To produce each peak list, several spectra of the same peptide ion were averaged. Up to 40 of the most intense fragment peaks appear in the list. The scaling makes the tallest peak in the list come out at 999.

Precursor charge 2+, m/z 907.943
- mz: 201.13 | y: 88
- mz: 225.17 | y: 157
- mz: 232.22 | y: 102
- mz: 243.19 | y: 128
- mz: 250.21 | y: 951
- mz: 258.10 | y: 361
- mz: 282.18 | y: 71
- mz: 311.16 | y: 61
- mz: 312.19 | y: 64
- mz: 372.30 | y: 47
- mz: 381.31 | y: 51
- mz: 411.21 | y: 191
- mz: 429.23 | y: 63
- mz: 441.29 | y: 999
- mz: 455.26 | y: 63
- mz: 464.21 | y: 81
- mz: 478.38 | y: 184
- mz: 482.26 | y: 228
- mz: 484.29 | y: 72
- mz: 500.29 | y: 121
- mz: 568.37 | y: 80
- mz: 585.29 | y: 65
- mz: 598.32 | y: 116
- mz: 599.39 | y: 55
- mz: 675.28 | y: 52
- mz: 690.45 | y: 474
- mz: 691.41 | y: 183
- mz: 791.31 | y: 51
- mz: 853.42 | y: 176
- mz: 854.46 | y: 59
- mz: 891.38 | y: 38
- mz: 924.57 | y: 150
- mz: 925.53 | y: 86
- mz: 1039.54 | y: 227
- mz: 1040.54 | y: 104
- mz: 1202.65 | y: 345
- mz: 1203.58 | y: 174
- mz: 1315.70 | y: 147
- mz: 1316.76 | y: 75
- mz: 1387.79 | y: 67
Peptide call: EIGEALYDAYPDL[+6.0201]DPK [99%]
Matched intensity: 51%
Protein's organism: Escherichia coli
Residues the ladder does not order: E1-I2, G3-E4, P11-D12, L13-K16
Explained peaks: 478.38 y4+; 690.45 y6+; 853.42 y7+; 924.57 y8+; 1039.54 y9+; 1202.65 y10+; 1315.70 y11+; 243.19 b2+; 429.23 b4+; 500.29 b5+; 891.38 b8+; 225.17 b2-H2O+; 282.18 b3-H2O+; 411.21 b4-H2O+; 482.26 b5-H2O+; 585.29 a6+; 691.41 y6+ M+1; 854.46 y7+ M+1; 925.53 y8+ M+1; 1040.54 y9+ M+1; 1203.58 y10+ M+1; 1316.76 y11+ M+1

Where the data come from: The sample is from Escherichia coli. Fragmentation = HCD. Fragments were measured at unit resolution, so match them within 0.5 m/z.